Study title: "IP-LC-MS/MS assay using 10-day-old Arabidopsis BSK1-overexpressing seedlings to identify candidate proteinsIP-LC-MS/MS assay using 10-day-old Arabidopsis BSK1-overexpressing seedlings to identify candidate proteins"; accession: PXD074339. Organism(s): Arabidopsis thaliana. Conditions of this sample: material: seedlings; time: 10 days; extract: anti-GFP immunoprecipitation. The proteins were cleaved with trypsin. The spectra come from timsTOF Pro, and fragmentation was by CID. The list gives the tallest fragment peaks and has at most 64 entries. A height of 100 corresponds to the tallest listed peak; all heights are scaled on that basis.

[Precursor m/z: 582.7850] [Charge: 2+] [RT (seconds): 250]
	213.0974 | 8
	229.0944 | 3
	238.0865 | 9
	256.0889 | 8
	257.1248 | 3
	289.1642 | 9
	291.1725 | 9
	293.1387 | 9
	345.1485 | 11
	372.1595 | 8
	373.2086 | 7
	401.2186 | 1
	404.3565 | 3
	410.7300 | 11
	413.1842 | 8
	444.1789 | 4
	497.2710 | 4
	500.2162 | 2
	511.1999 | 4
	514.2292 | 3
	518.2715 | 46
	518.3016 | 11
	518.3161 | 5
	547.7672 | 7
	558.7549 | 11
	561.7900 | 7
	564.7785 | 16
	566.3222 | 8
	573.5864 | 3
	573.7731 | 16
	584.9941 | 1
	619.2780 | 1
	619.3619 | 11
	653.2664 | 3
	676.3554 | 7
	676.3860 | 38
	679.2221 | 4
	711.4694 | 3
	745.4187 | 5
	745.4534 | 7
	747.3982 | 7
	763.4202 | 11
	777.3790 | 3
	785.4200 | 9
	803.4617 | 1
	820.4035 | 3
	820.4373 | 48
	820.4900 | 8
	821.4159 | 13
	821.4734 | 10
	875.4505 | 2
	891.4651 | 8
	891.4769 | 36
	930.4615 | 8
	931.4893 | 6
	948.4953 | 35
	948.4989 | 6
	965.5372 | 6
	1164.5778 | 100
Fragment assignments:
289.1642 → y3+
518.3016 → y5+
619.3619 → y6+
676.3860 → y7+
763.4202 → y8+
820.4373 → y9+
410.7300 → y9++
891.4651 → y10+
948.4953 → y11+
518.2715 → y12++
345.1485 → b4+
745.4187 → y8-H2O+
373.2086 → y8-H2O++
930.4615 → y11-H2O+
256.0889 → b3-H2O+
573.7731 → precursor-H2O++
1164.5778 → precursor+
Assignment: [Acetyl]-SSGAGSGTTKGGR
Certainty: 99%
Formula: C44H77N17O20
Calculated mass: 1163.5531 Da
Mass error: +2.0 ppm
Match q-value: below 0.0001
Observed mass: 1163.555 Da